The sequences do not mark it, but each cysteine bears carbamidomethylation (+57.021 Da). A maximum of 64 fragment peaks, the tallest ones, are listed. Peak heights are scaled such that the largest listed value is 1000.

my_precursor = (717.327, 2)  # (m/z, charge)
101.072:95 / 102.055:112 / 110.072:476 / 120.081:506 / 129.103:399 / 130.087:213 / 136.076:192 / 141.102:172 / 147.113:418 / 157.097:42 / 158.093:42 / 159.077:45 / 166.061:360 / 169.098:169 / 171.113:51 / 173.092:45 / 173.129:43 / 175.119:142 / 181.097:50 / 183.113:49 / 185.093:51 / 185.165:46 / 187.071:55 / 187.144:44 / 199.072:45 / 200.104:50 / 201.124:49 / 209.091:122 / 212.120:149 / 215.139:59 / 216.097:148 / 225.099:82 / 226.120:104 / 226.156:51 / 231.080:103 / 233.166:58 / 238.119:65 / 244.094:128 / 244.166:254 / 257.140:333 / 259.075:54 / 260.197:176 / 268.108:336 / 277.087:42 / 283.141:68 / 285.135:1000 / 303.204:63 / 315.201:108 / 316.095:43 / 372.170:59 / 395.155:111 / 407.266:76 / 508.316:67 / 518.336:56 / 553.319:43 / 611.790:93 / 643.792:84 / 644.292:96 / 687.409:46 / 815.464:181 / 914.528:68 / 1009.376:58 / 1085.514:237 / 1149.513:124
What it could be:
#1 FHSDEYM(+15.99)TFLK | confident
Mods: oxidation on M7
Calculated mass: 1432.6333 Da
Explained intensity: 54%
Cleavages seen: 7 of 10
Protein match: Histone deacetylase 1 (hda-1, O17695)
Position in protein: 71-81
Taxon: Caenorhabditis elegans
Residues the ladder does not order: D4-M7
Marked peaks: b2 285.14 | F immonium 120.08 | H immonium 110.07 | y1 147.11 | y1-18 129.10 | a2 257.14 | y9-64 1085.51 | y1-17 130.09 | Y immonium 136.08 | y2 260.20 | y9 1149.51 | E immonium 102.06 | y10^2+ isotope 644.29 | y10-64^2+ 611.79 | y10^2+ 643.79 | int. HS 225.10 | y3 407.27 | y4 508.32 | b3 372.17 | b8-18 1009.38

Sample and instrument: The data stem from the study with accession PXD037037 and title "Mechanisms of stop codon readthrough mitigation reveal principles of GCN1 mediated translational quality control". Species listed for the study: Caenorhabditis elegans and Homo sapiens. The digest was prepared with trypsin. Mass spectrometer Q Exactive HF, fragmentation HCD.